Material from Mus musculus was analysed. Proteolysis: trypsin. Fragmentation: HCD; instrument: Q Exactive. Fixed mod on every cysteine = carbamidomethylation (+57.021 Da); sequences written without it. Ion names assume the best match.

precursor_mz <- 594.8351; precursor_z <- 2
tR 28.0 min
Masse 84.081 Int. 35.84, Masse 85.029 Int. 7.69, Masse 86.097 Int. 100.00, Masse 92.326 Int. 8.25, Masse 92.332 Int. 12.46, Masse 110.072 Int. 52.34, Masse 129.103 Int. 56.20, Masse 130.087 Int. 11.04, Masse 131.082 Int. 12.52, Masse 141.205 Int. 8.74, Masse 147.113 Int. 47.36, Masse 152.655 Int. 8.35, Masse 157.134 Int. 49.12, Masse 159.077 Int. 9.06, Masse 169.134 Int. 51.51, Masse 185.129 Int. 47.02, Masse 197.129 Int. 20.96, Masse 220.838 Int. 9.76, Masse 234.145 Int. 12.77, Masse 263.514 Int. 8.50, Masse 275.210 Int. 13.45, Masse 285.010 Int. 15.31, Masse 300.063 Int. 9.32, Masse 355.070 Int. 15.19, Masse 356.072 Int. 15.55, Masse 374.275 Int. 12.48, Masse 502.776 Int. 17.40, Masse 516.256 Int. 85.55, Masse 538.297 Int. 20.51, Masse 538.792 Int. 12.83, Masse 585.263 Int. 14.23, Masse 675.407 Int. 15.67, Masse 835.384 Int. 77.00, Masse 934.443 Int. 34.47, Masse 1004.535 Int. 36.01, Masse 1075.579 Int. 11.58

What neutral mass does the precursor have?
It comes to 1187.656 Da, via (m/z − 1.00728) × 2.

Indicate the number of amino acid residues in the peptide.
11 residues long.

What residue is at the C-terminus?
That is lysine (K).

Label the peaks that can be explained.
84.081,immonium K-NH3
86.097,immonium L/I
129.103,y1-H2O
130.087,y1-NH3
147.113,y1
157.134,a2
185.129,b2
275.210,y2
374.275,y3
502.776,y9++
538.297,y10++
675.407,y6
1004.535,y9
1075.579,y10

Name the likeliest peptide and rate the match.
IASNQSVDVKK
Match probability: 0.99

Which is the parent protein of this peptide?
Gag-Pol polyprotein (gag-pro-pol, G4V4Z1), residues 22 to 32 (not unique: other genes encoding it, 14).

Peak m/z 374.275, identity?
m/z 374.275, ion y3, the last 3 residues (VKK), charge 1+.

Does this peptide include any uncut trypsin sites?
Cleavage did not occur after K10; the total is 1.